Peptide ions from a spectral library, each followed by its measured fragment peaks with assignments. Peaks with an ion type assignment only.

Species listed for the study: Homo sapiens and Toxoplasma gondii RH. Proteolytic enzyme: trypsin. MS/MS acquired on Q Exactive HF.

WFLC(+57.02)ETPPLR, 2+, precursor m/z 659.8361
120.081 = 8 = Imm-F
159.091 = 4 = Imm-W
175.119 = 8 = y1
246.127 = 9 = int(LC(+57.02)-28)
274.120 = 6 = int(LC(+57.02))
306.161 = 12 = a2
334.152 = 6 = b2
465.279 = 5 = y4-17
482.310 = 19 = y4
583.359 = 16 = y5
712.395 = 12 = y6
872.431 = 65 = y7
985.514 = 100 = y8
1132.581 = 36 = y9
Posterior probability: 99%

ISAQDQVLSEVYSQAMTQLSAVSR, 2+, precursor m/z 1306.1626
244.093 = 1 = int(QD)
262.151 = 1 = y2
343.161 = 2 = int(DQV)
361.220 = 1 = y3
372.151 = 2 = int(QDQ)
402.163 = 1 = int(SAQD)
471.218 = 1 = int(QDQV)
515.253 = 2 = b5
519.290 = 5 = y5
625.293 = 4 = b6-18
632.373 = 5 = y6
643.300 = 4 = b6
724.359 = 7 = b7-18
742.373 = 11 = b7
760.428 = 9 = y7
855.451 = 3 = b8
861.485 = 14 = y8
992.520 = 18 = y9
1063.560 = 26 = y10
1174.581 = 5 = y11-17
1191.613 = 18 = y11
1278.650 = 61 = y12
1441.717 = 100 = y13
1540.783 = 70 = y14
1669.820 = 29 = y15
1756.853 = 72 = y16
1869.919 = 55 = y17
Posterior probability: 99%

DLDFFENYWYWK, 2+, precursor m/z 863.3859
120.081 = 7 = Imm-F
136.076 = 6 = Imm-Y
201.124 = 28 = a2
229.119 = 18 = b2
333.193 = 18 = y2
344.146 = 39 = b3
391.163 = 7 = int(FEN)
464.195 = 6 = int(NYW)
496.255 = 29 = y3
554.229 = 6 = int(FENY)
593.240 = 7 = int(ENYW)
682.337 = 40 = y4
845.408 = 28 = y5
942.415 = 10 = y6-17
959.442 = 55 = y6
1088.481 = 79 = y7
1235.553 = 100 = y8
Posterior probability: 99%